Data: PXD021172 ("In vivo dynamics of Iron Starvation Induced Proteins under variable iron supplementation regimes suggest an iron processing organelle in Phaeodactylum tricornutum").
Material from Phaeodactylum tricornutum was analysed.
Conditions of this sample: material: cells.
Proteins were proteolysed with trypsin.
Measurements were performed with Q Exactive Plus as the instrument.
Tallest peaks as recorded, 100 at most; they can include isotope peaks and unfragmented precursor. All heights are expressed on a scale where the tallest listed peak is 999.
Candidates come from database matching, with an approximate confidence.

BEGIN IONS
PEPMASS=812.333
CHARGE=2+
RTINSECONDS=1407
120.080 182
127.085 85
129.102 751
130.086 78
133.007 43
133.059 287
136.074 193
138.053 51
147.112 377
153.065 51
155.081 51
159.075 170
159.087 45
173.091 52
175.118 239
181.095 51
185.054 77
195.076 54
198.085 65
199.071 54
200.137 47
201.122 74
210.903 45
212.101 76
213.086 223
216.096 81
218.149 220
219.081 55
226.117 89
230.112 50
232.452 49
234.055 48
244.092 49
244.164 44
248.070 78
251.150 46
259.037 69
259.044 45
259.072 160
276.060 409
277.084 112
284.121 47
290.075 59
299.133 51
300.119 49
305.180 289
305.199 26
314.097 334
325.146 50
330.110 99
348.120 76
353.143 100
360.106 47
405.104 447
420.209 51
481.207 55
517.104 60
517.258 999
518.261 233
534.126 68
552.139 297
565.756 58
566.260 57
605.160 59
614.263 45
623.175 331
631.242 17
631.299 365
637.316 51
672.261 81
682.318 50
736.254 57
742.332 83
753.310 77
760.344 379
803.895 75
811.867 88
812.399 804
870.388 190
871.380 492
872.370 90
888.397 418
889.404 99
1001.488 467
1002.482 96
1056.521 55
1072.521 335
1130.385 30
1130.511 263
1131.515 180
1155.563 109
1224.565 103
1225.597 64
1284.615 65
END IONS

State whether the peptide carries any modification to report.
Yes, namely carbamidomethylation on C2 and oxidation on M4.

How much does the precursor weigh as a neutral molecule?
1622.651 Da, where the mass equals 2 times (m/z − 1.00728).

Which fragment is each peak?
mz,ion
129.102,y1-H2O
130.086,y1-NH3
147.112,y1
159.075,int(SA)
200.137,y2-H2O
201.122,y2-NH3
212.101,int(NP)
213.086,int(PD)
216.096,int(EN-CO)
218.149,y2
244.092,int(EN)
248.070,a2
259.072,int(EM(ox)-H2O)
276.060,b2
277.084,int(EM(ox))
300.119,int(PDS)
305.180,y3
330.110,int(EM(ox)A-H2O)
348.120,int(EM(ox)A)
405.104,b3
420.209,y4
517.258,y5
518.261,y5 M+1
534.126,b4-H2O
552.139,b4
605.160,b5-H2O
614.263,y6-NH3
623.175,b5
631.299,y6
672.261,b6-CH4SO
736.254,b6
742.332,y7-H2O
760.344,y7
870.388,y8-H2O
871.380,y8-NH3
888.397,y8
889.404,y8 M+1
1001.488,y9
1002.482,y9 M+1
1072.521,y10
1155.563,y11-CH4SO

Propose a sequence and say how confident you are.
DC(cam)EM(ox)ALQENPDSAK [near certain]

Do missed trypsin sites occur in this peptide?
No, none.